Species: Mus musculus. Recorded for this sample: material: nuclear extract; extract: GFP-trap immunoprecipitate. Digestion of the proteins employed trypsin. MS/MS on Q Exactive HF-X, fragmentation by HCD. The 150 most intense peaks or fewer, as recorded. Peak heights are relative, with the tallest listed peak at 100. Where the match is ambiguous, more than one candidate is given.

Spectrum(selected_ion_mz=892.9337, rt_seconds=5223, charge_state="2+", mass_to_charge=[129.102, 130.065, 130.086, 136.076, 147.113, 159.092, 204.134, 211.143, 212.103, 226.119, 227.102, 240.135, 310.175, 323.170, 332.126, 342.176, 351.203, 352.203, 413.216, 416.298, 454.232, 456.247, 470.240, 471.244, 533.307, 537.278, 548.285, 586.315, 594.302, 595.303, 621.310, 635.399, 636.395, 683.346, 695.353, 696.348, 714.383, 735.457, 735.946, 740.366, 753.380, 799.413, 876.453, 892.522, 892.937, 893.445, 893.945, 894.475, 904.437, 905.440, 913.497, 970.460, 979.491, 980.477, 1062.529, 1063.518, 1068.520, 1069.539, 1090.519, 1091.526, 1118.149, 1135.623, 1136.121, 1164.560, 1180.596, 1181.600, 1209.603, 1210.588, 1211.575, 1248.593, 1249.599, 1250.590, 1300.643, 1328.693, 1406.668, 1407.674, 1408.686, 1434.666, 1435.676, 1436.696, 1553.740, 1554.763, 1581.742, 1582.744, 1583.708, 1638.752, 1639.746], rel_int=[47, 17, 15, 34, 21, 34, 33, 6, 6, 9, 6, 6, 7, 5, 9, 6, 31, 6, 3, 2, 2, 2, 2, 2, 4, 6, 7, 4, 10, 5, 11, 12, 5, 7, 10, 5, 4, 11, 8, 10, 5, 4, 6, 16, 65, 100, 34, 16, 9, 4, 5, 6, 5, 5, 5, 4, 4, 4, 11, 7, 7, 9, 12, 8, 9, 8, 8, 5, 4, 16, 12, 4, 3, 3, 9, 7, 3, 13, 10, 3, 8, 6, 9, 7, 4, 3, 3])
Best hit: [-17.0265]-QPQQRPWWTGWFGK (prob. 99%)
Modifications: cyclisation to pyroglutamate on the N-terminus
Molecular formula: C87H113N23O19
Error: -3.1 ppm
Intensity explained: 62%
Bond coverage: 8 of 13
Organism: Mus musculus
Observed mass: 1783.853 Da
Order taken from the database: Q1-R5, P6-W7
Identified fragments:
y(1) 147.11
y(2) 204.13
y(3) 351.20
y(4) 537.28
y(5) 594.30
y(6) 695.35
y(9) 1164.56
b(5) 621.31
b(7) 904.44
b(8) 1090.52
b(10) 1248.59
b(11) 1434.67
b(12) 1581.74
b(13) 1638.75
y(1)-H2O 129.10
y(1)-NH3 130.09
a(7) 876.45
a(8) 1062.53
a(11) 1406.67
a(12) 1553.74
precursor^2+ 892.94
imm(W) 159.09
y(3) isotope 352.20
y(5) isotope 595.30
precursor^2+ isotope 893.45
precursor^2+ 2nd isotope 893.95
b(7) isotope 905.44
b(8) isotope 1091.53
b(10) isotope 1249.60
a(11) isotope 1407.67
a(11) 2nd isotope 1408.69
b(11) isotope 1435.68
b(12) isotope 1582.74
b(13) isotope 1639.75